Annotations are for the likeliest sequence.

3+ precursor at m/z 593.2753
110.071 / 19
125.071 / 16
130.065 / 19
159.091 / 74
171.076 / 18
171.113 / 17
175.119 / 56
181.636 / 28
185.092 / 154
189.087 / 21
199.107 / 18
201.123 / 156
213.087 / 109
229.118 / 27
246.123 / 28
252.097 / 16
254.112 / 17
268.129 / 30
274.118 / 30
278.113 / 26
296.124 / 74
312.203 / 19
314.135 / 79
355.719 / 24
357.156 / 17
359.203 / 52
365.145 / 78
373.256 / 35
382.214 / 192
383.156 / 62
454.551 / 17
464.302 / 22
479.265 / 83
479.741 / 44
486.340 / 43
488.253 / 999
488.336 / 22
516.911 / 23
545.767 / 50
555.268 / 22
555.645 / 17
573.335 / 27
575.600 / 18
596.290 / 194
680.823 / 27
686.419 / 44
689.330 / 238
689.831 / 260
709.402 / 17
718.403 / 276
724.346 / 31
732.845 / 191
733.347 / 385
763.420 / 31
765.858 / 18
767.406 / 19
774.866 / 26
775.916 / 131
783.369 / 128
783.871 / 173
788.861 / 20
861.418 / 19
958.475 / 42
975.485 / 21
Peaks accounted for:
488.253	y8^2
689.831	y11^2+i
689.330	y11^2
596.290	y10^2
382.214	y6^2
732.845	y12^2
783.871	y13^2+i
185.092	a2
783.369	y13^2
213.087	b2
314.135	b3
159.091	immonium W
296.124	b3-18
383.156	b4-18
175.119	y1
359.203	y3
545.767	y9^2
479.741	y8-17^2
958.475	y8-17
763.420	y6
274.118	SW internal
246.123	SW-28 internal
680.823	y11-17^2
189.087	TS internal
861.418	y7-17
199.107	PT internal
171.076	TS-18 internal
171.113	PT-28 internal
Peptide call: DPTSWTDPDTFRPSR
Probability: 0.99
Mods: none
Calculated mass: 1776.8067 Da
Precursor error: -1.5 ppm
Backbone bonds with an ion: 9 of 14
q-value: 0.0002
Measured neutral mass: 1776.804 Da
Stretches of unproven order: D1-P2, P8-D9, T10-R12, P13-S14

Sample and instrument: Sample from Arabidopsis thaliana. Recorded for this sample: genotype: DCS3 overexpression (HA tag); treatment: immunoprecipitation bait DCS3 (HA tag). Protease for the digest: trypsin. Instrument = Orbitrap Fusion; fragmentation = HCD.